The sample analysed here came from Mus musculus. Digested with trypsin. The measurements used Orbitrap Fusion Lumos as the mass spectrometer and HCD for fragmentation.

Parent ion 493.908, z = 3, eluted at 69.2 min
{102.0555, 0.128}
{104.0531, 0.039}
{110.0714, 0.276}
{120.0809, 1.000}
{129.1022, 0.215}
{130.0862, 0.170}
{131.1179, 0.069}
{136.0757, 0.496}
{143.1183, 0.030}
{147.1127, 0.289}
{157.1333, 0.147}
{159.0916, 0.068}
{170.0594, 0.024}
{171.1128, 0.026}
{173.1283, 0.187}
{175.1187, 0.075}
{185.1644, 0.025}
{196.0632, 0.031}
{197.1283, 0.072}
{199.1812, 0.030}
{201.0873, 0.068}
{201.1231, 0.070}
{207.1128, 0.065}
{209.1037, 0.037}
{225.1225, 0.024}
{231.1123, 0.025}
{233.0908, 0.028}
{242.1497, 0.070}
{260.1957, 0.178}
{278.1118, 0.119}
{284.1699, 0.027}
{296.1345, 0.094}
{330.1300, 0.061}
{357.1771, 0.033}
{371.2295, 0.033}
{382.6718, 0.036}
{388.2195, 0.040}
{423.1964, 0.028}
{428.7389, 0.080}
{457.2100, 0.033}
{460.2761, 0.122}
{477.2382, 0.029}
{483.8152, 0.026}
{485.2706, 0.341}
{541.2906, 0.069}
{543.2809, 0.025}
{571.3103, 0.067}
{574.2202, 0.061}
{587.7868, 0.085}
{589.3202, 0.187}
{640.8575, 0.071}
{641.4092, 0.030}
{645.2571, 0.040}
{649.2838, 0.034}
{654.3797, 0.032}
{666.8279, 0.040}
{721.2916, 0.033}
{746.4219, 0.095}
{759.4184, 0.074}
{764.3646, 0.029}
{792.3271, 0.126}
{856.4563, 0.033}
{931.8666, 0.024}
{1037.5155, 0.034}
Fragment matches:
102.0555  imm. E
110.0714  imm. H
120.0809  imm. F
129.1022  y1-18
130.0862  y1-17
136.0757  imm. Y
143.1183  AV-28 internal
147.1127  y1
171.1128  AV internal
201.0873  EA internal
207.1128  a2
209.1037  AH internal
260.1957  y2
296.1345  SAH internal
330.1300  EAE internal
371.2295  y3-18
460.2761  y4
571.3103  y5-18
587.7868  y10^2+
589.3202  y5
666.8279  y12^2+
721.2916  b6
759.4184  y7
792.3271  b7
1037.5155  y9
Hits:
#1 FSAHYDAVEAELK: very strong, 99%
Modified residues: none; Bonds covered: 9 of 12; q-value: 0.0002; Precursor neutral mass: 1478.702 Da; Order taken from the database: S2-A3, Y5-D6, A10-E11